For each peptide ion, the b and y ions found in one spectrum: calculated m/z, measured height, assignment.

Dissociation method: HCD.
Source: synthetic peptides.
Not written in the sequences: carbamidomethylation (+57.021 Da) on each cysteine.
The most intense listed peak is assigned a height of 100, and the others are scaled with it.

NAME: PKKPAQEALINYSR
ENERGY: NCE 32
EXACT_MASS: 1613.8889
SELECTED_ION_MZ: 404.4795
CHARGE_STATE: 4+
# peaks
175.12=35 (y1)
213.11=4 (y3^2+)
226.15=17 (b2)
262.15=46 (y2)
270.13=2 (y4^2+)
325.70=4 (b6^2+)
354.25=3 (b3)
390.22=15 (b7^2+)
425.21=59 (y3)
425.74=88 (b8^2+)
482.28=77 (b9^2+)
538.83=10 (b10^2+)
539.26=100 (y4)
595.85=1 (b11^2+)
650.40=6 (b6)
652.34=7 (y5)
779.44=5 (b7)
850.48=16 (b8)
963.56=7 (b9)

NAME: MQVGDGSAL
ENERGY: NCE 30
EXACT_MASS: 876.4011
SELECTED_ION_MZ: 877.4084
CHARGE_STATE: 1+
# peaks
203.14=5 (y2)
260.11=100 (b2)
359.17=22 (b3)
519.24=10 (y6)
531.22=10 (b5)
588.24=4 (b6)
618.31=25 (y7)
675.28=10 (b7)
746.31=6 (b8)

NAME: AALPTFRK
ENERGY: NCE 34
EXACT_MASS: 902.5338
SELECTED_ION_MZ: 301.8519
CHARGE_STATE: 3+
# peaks
143.08=13 (b2)
147.11=5 (y1)
276.17=2 (y4^2+)
303.21=4 (y2)
324.70=29 (y5^2+)
450.28=29 (y3)
551.33=100 (y4)
648.38=59 (y5)

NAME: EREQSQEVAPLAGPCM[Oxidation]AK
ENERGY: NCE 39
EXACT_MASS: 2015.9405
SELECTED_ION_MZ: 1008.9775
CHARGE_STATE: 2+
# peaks
147.11=29 (y1)
218.15=22 (y2)
286.15=14 (b2)
365.19=20 (y3)
415.19=17 (b3)
622.27=10 (y5)
630.28=12 (b5)
679.29=29 (y6)
758.34=13 (b6)
887.39=100 (b7)
986.45=61 (b8)
1057.49=100 (b9)
1267.63=37 (b11)
1338.66=47 (b12)
1395.69=46 (b13)
1652.77=10 (b15)

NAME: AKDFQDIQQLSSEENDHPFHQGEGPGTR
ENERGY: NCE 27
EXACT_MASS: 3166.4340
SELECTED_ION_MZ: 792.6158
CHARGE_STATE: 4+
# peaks
175.12=2 (y1)
200.14=9 (b2)
315.17=4 (b3)
353.16=2 (b6^2+)
401.20=4 (y8^2+)
409.71=2 (b7^2+)
430.24=2 (y4)
440.55=2 (y12^3+)
462.23=4 (b4)
469.73=2 (y9^2+)
473.74=11 (b8^2+)
487.26=9 (y5)
537.76=20 (b9^2+)
559.92=2 (y15^3+)
590.29=7 (b5)
591.79=11 (y11^2+)
594.31=7 (b10^2+)
602.93=4 (y16^3+)
616.30=4 (y6)
631.94=7 (y17^3+)
637.82=7 (b11^2+)
660.32=13 (y12^2+)
660.95=15 (y18^3+)
673.33=11 (y7)
698.65=9 (y19^3+)
705.32=16 (b6)
717.83=4 (y13^2+)
741.33=5 (y20^3+)
774.85=15 (y14^2+)
789.69=2 (b20^3+)
801.38=9 (y8)
818.40=22 (b7)
821.71=2 (y22^3+)
832.38=4 (b21^3+)
839.37=18 (y15^2+)
903.89=16 (y16^2+)
938.44=5 (y9)
946.46=18 (b8)
947.41=51 (y17^2+)
951.77=4 (y25^3+)
990.11=5 (y26^3+)
990.93=100 (y18^2+)
1047.47=31 (y19^2+)
1074.52=20 (b9)
1111.50=13 (y20^2+)
1175.53=4 (y21^2+)
1182.57=7 (y11)
1184.04=2 (b20^2+)
1187.61=5 (b10)

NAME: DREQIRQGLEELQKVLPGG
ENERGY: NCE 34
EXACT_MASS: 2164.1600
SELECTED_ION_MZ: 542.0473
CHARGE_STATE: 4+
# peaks
133.06=2 (y2)
230.11=100 (y3)
343.20=7 (y4)
349.71=1 (y7^2+)
399.71=3 (b6^2+)
406.26=2 (y8^2+)
463.74=1 (b7^2+)
492.25=13 (b8^2+)
535.30=4 (y10^2+)
548.80=21 (b9^2+)
570.36=8 (y6)
575.31=3 (b14^3+)
608.33=34 (b15^3+)
613.32=45 (b10^2+)
642.32=2 (b5)
646.03=33 (b16^3+)
677.84=66 (b11^2+)
697.38=2 (b18^3+)
698.42=9 (y7)
734.38=18 (b12^2+)
798.42=35 (b6)
811.50=1 (y8)
862.46=11 (b14^2+)

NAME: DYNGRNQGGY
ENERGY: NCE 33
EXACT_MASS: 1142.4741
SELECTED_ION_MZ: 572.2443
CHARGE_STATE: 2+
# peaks
182.08=92 (y1)
239.10=48 (y2)
279.10=33 (b2)
296.12=10 (y3)
303.64=2 (b5^2+)
360.66=1 (b6^2+)
393.14=4 (b3)
424.18=3 (y4)
424.69=6 (b7^2+)
433.20=4 (y8^2+)
450.16=2 (b4)
481.71=2 (b9^2+)
606.26=11 (b5)
694.33=8 (y6)
720.31=9 (b6)
751.35=60 (y7)
848.36=40 (b7)
865.39=100 (y8)
905.39=20 (b8)
962.41=22 (b9)

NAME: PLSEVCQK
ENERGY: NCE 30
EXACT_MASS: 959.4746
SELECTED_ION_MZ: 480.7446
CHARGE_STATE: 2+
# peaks
147.11=8 (y1)
211.14=22 (b2)
275.17=6 (y2)
298.18=4 (b3)
427.22=4 (b4)
435.20=18 (y3)
526.29=3 (b5)
534.27=14 (y4)
663.31=7 (y5)
750.35=100 (y6)
863.43=37 (y7)

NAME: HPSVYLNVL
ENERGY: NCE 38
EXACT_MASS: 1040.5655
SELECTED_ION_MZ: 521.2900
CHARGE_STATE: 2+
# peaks
132.10=31 (y1)
231.17=15 (y2)
235.12=100 (b2)
292.64=1 (b5^2+)
322.15=6 (b3)
421.22=32 (b4)
584.28=90 (b5)
697.37=48 (b6)
811.41=57 (b7)
910.48=3 (b8)

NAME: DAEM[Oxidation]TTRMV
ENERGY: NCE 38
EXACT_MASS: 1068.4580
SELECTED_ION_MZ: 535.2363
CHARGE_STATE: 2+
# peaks
118.09=12 (y1)
187.07=65 (b2)
249.13=9 (y2)
316.11=23 (b3)
405.23=20 (y3)
506.28=44 (y4)
607.32=100 (y5)
754.36=29 (y6)
821.35=5 (b7)
883.40=10 (y7)